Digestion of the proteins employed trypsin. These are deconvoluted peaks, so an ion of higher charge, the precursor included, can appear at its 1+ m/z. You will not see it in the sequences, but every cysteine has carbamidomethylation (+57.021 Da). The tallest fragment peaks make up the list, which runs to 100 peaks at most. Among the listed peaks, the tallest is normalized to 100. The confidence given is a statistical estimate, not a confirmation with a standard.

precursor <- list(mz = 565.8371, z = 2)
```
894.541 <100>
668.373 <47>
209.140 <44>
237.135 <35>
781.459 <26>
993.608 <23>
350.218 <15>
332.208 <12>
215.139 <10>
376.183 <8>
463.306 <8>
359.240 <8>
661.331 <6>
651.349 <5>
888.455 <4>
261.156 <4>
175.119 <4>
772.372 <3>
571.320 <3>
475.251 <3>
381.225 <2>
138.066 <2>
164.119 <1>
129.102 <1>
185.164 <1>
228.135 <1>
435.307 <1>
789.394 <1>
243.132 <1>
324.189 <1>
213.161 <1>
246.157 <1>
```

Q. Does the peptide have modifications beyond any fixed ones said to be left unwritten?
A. No, none.

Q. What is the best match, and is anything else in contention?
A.
#1 HVILPPDIAR, secure

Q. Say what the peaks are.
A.
m/z 894.54: y8
m/z 668.37: y6
m/z 209.14: a2
m/z 237.14: b2
m/z 781.46: y7
m/z 993.61: y9
m/z 350.22: b3
m/z 332.21: b3-18
m/z 463.31: b4
m/z 359.24: y3
m/z 651.35: y6-17
m/z 175.12: y1
m/z 571.32: y5
m/z 185.16: VI-28 internal
m/z 435.31: a4
m/z 213.16: VI internal
m/z 246.16: y2

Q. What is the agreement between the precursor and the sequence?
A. Calc. m/z 565.8377, error -1.0 ppm.